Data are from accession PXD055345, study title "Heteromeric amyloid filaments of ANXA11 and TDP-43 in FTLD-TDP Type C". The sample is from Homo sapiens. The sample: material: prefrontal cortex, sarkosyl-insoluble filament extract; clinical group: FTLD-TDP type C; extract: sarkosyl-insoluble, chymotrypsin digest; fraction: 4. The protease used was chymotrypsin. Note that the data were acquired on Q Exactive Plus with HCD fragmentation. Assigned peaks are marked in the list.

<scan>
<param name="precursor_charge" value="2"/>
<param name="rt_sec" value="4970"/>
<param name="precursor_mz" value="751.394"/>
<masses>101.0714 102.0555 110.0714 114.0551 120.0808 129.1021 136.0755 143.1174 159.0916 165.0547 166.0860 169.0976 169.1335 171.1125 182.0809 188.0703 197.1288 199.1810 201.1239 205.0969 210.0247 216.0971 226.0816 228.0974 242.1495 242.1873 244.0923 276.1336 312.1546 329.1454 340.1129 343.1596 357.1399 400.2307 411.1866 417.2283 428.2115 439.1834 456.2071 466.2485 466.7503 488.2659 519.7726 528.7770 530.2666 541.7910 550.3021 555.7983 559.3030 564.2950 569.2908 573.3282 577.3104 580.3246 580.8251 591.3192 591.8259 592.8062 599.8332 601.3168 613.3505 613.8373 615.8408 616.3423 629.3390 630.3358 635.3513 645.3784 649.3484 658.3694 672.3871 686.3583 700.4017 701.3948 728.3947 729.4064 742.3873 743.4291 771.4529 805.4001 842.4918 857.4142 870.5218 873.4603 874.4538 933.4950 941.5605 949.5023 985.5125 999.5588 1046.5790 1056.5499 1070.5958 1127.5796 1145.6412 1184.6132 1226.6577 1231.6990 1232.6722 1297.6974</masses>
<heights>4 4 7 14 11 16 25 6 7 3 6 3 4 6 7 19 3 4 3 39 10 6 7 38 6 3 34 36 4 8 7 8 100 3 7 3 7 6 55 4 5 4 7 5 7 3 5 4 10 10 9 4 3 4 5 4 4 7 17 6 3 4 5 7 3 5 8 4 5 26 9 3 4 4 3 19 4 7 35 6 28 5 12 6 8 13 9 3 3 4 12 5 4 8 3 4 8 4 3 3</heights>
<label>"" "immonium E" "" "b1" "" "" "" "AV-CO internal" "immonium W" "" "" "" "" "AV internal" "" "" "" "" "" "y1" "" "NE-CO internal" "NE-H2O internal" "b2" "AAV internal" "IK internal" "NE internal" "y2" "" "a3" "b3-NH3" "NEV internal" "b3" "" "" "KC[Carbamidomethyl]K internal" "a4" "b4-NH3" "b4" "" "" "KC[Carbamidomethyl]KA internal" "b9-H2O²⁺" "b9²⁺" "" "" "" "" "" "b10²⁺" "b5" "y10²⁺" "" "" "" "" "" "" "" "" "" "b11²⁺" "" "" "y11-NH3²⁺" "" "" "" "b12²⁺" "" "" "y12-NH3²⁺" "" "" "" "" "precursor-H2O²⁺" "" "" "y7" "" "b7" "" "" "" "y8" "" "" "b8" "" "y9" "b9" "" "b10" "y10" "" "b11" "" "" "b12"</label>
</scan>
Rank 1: [Acetyl]-ANEVIKC[Carbamidomethyl]KAAVAW (prob. 99%)
Molecular formula: C67H108N18O19S
Calculated monoisotopic mass: 1500.7759 Da
Matched intensity: 54%
Backbone bonds with an ion: 12 of 12
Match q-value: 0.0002
Neutral mass: 1500.773 Da